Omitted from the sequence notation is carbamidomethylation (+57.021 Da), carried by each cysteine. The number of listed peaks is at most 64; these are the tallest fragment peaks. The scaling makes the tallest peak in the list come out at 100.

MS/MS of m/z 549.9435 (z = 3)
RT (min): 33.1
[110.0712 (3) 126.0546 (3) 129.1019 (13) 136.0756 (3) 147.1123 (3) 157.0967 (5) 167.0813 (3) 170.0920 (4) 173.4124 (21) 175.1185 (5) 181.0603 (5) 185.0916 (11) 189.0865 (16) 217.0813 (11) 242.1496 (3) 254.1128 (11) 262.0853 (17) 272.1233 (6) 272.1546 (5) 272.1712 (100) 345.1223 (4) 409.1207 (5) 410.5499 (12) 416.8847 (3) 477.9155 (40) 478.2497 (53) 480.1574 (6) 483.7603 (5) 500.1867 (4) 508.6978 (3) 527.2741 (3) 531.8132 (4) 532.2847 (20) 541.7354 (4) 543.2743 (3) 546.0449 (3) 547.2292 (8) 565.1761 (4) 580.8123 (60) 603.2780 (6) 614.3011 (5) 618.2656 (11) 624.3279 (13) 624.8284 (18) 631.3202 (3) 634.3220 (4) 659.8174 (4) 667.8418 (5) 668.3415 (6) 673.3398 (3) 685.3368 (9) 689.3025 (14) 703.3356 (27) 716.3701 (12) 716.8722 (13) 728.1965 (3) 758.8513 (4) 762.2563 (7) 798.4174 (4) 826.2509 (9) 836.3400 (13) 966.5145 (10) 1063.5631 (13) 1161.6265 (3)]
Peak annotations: 175.12 -> y_1, 527.27 -> y_4, 614.30 -> y_5, 685.34 -> y_6, 798.42 -> y_7, 966.51 -> y_9, 483.76 -> y_9 2+, 1063.56 -> y_10, 532.28 -> y_10 2+, 580.81 -> y_11 2+, 624.33 -> y_12 2+, 667.84 -> y_13 2+, 716.37 -> y_14 2+, 477.92 -> y_14 3+, 217.08 -> b_2, 189.09 -> a_2, 254.11 -> int PSS-H2O, 272.12 -> int PSS, 110.07 -> Imm-H, 478.25 -> y_14 3+ 13C, 624.83 -> y_12 2+ 13C, 668.34 -> y_13 2+ 13C, 716.87 -> y_14 2+ 13C
What it could be: {"SEPSSPPPAIASHSQR": "99%"}
PTMs: none
Molecular formula: C69H110N22O25
Calculated monoisotopic mass: 1646.8012 Da
Precursor error: +4.5 ppm
Protein match: Transcription factor SOX-3 (SOX3, P41225)
Protein positions: 376-391
Organism: Homo sapiens
Measured neutral mass: 1646.809 Da
Residues the ladder does not order: S1-E2, P8-A9, H13-Q15
Likely also present: NM(+15.99)M(+15.99)AACDPR [z=2] - 262.09 -> b_2, 272.17 -> y_2, 409.12 -> b_3, 480.16 -> b_4, 547.23 -> y_4, 618.27 -> y_5, 689.30 -> y_6, 826.25 -> b_7, 836.34 -> y_7

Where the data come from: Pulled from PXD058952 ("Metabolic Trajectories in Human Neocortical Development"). Species sampled: Homo sapiens. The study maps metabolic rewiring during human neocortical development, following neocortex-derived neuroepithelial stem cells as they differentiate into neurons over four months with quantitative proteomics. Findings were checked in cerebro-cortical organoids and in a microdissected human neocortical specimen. The protein sample was treated with trypsin for digestion. Fragment spectra were generated by HCD and measured on Orbitrap Fusion.